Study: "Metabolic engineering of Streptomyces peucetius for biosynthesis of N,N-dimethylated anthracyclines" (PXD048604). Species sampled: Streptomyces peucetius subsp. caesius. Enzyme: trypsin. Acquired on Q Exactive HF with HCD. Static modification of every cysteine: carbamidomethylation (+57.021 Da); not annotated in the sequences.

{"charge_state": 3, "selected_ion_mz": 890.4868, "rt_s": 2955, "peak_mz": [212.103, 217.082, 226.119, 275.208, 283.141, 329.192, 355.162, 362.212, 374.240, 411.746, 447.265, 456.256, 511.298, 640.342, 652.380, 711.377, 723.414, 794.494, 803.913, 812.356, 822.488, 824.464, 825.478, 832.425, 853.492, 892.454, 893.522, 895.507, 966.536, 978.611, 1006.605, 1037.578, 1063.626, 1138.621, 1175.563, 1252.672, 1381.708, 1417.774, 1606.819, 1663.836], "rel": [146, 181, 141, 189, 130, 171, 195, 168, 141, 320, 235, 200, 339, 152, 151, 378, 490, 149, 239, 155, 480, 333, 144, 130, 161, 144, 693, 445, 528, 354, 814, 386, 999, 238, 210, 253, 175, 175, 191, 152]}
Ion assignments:
m/z 212.103: int GPG
m/z 226.119: int PGA
m/z 283.141: int GPGA
m/z 355.162: int PGAE
m/z 362.212: b7++
m/z 374.240: y4+
m/z 411.746: b8++
m/z 447.265: b9++
m/z 456.256: b4+
m/z 511.298: y5+
m/z 640.342: y6+
m/z 652.380: b6+
m/z 711.377: y7+
m/z 723.414: b7+
m/z 794.494: a8+
m/z 803.913: y17++
m/z 822.488: b8+
m/z 824.464: y8+
m/z 832.425: y18++
m/z 893.522: b9+
m/z 895.507: y9+
m/z 966.536: y10+
m/z 978.611: a10+
m/z 1006.605: b10+
m/z 1037.578: y11+
m/z 1063.626: b11+
m/z 1138.621: y12+
m/z 1252.672: y13+
m/z 1381.708: y14+
m/z 1417.774: b15+
m/z 1606.819: y17+
m/z 1663.836: y18+
Suggested sequence: RIGEPVAVALGPGAENTAAALAEHGAVK
Conf.: firm
Competing matches: none
Modified residues: none
Elemental formula: C116H193N35O37
Theoretical neutral mass: 2668.4297 Da
Precursor error: +3.3 ppm
Explained intensity: 88%
Cleavages seen: 18 of 27
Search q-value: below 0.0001
Measured neutral mass: 2668.439 Da